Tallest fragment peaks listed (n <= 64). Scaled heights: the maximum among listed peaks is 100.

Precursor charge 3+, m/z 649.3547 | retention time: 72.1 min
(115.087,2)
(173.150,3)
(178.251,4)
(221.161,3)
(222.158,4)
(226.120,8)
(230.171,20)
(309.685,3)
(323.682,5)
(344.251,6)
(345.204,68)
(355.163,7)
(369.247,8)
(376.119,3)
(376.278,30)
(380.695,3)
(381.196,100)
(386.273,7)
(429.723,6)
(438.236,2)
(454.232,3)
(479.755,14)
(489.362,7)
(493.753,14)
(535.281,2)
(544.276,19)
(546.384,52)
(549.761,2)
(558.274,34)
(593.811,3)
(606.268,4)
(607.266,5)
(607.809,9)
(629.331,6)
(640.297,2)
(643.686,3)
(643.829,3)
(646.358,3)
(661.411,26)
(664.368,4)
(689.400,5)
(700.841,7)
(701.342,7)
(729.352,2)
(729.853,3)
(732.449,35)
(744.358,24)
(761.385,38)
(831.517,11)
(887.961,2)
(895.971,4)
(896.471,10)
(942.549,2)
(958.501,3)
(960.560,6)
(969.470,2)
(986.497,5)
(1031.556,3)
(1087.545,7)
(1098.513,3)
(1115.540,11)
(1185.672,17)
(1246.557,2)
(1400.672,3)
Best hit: [TMT6plex]-RPM[Dioxidation]DPQEVADGLK[TMT6plex]
P(correct): 85%
Monoisotopic mass: 1945.0345 Da
Precursor error: +4.0 ppm
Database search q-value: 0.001
From protein: Malate dehydrogenase (Oxaloacetate-decarboxylating) (NADP(+)) (Dhaf_3085, B8G047)
Location: 398-410
Neutral mass: 1945.042 Da
Peak annotations:
376.278 y1
489.362 y2
546.384 y3
661.411 y4
732.449 y5
831.517 y6
960.560 y7
1185.672 y9
386.273 b1
646.358 b3
323.682 b3²⁺
761.385 b4
381.196 b4²⁺
429.723 b5²⁺
986.497 b6
493.753 b6²⁺
1115.540 b7
558.274 b7²⁺
607.809 b8²⁺
1400.672 b10
700.841 b10²⁺
729.352 b11²⁺
942.549 y7-H2O
629.331 b3-NH3
744.358 b4-NH3
969.470 b6-NH3
1098.513 b7-NH3
549.761 b7-NH3²⁺
958.501 a6
1087.545 a7
643.686 precursor-NH3³⁺
226.120 int PQ
355.163 int PQE
376.119 int PM[Dioxidation]D
454.232 int PQEV
640.297 int PQEVAD
230.171 tag ion
701.342 b10²⁺ iso1
729.853 b11²⁺ iso1

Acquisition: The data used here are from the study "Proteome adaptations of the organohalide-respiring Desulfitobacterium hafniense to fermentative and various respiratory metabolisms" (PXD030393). Source species: Desulfitobacterium hafniense DCB-2. Proteins were cut into peptides with trypsin. Acquisition: HCD on Orbitrap Fusion Lumos.